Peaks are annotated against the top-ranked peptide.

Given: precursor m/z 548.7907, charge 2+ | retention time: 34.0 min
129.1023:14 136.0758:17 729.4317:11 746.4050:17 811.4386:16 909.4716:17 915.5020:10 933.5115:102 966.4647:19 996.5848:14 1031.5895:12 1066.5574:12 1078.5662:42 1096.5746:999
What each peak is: 915.50 [b8] | 966.46 [y8-NH3] | 811.44 [b7-NH3] | 1096.57 [prec] | 136.08 [Imm-Y]
Candidate: ISRDRLSSY
Probability: 0.60

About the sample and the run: The sample was sourced from Homo sapiens. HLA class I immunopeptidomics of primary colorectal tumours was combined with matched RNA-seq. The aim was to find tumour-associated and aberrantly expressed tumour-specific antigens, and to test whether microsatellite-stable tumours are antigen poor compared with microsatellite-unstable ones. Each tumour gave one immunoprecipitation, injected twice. The workflow contained no protease digestion step. The instrument in this experiment was Orbitrap Ascend.